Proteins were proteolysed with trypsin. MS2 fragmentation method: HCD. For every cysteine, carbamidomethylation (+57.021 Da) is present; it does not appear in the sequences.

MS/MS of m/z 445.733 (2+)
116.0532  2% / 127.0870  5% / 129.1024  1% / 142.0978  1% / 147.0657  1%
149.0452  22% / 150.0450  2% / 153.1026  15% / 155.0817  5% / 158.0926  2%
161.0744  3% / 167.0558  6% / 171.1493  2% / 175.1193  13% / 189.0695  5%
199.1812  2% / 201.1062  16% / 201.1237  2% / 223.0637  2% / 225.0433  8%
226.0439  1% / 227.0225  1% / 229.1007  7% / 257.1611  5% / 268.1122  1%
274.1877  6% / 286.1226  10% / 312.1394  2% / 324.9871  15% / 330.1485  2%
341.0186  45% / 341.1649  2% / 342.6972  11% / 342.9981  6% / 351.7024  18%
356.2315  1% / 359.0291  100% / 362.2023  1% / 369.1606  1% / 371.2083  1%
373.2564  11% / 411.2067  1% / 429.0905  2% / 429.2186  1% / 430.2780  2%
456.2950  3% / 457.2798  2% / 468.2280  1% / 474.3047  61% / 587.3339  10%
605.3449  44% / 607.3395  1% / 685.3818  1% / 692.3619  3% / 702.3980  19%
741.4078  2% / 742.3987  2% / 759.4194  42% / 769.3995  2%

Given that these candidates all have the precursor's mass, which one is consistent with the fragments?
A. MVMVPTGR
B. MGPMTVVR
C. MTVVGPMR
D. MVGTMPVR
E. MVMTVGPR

Candidate B, MGPMTVVR.

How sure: high
Labelled peaks:
y1: 175.12
y2: 274.19
y3: 373.26
y4: 474.30
y5: 605.34
y6: 702.40
y6 2+: 351.70
y7: 759.42
b2: 189.07
b3: 286.12
y1-NH3: 158.09
y2-NH3: 257.16
y3-NH3: 356.23
y4-H2O: 456.30
y4-NH3: 457.28
y5-H2O: 587.33
y6-H2O 2+: 342.70
y7-H2O: 741.41
y7-NH3: 742.40
y7-H2O 2+: 371.21
b3-H2O: 268.11
a2: 161.07
int(GP-CO): 127.09
int(GP): 155.08
int(PM-CO): 201.11
int(TV): 201.12
int(PM): 229.10
int(PMT-H2O): 312.14
int(PMT): 330.15
int(PMTV): 429.22